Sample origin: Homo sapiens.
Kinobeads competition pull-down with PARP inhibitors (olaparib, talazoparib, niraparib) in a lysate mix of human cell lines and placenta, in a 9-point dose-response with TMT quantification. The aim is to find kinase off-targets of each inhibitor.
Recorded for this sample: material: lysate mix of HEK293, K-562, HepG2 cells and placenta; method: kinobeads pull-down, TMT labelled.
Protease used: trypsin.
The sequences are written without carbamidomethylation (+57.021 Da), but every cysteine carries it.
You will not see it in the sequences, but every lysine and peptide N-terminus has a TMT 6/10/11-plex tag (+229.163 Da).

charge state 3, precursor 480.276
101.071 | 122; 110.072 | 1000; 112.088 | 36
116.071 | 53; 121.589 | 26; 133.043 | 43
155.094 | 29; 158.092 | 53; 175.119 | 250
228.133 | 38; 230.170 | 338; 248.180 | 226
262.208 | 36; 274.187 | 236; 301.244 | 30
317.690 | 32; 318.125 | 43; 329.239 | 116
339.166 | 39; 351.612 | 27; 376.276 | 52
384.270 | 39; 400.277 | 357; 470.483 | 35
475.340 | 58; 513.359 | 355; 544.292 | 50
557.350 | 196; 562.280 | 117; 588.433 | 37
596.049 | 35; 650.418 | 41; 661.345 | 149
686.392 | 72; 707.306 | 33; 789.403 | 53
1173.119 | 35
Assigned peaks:
mz,ion
175.119,y1 +R
562.280,y4 +QVC
661.345,y5 +V
789.403,y6 +Q
329.239,b1 +V
400.277,b2 +A
513.359,b3 +I
650.418,b4 +H
158.092,y1-NH3
318.125,y2-NH3
301.244,a1
228.133,int(QV)
101.071,Q immonium
110.072,H immonium
112.088,R-NH3 immonium
133.043,C(cam) immonium
230.170,intact tag
Leading candidate: VAIHQVQVCR (confidence 0.99)
Formula: C59[13C]4H108N19[15N]O16S | Calculated monoisotopic mass: 1437.8077 Da | Bond coverage: 7 of 9 | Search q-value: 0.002 | Measured neutral mass: 1437.806 Da | Peptide ends: one end was not made by the enzyme | Residues whose order the peaks leave open: Q7-C9